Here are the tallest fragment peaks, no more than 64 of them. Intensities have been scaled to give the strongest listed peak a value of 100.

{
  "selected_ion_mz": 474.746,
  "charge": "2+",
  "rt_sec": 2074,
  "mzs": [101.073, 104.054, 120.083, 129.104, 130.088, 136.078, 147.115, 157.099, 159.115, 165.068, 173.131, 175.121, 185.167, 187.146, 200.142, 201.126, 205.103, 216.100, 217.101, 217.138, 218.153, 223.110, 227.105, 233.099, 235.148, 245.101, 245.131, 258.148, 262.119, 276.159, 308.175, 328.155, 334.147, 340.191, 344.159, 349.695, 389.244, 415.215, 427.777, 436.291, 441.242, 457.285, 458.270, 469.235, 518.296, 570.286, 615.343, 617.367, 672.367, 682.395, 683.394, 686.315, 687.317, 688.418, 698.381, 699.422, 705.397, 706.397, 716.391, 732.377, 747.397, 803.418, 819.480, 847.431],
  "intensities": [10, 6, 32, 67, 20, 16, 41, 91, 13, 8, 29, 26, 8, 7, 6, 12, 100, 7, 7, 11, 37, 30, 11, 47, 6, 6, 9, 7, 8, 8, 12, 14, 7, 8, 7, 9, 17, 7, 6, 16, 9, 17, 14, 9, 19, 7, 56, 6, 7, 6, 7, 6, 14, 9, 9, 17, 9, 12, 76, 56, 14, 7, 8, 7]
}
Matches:
1) TMTPELEK	near certain
Bonds covered: 6 of 7
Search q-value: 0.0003
Observed mass: 947.477 Da
Order not shown by the fragments: P4-E5
Peak labels: 205.10 a2 | 716.39 y6 | 129.10 y1-H2O | 615.34 y5 | 233.10 b2 | 147.12 y1 | 130.09 y1-NH3 | 389.24 y3 | 328.16 TPE internal | 308.18 y5^2 | 698.38 y6-H2O | 349.70 y6-H2O^2 | 469.24 PELE internal | 441.24 TPEL internal | 276.16 y2 | 340.19 PEL internal | 847.43 y7 | 258.15 y2-H2O | 334.15 b3 | 415.22 y7-H2O^2 | 104.05 M immonium

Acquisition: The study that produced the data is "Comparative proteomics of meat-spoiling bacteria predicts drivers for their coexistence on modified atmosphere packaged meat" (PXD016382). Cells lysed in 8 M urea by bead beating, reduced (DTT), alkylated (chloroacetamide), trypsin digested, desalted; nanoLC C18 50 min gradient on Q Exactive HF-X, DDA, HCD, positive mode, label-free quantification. Sample conditions: material: bacterial cells; medium: meat simulation medium; time: exponential growth phase. Proteolysis was carried out with trypsin. The fragmentation method was HCD, and the measurements were made on Q Exactive HF-X.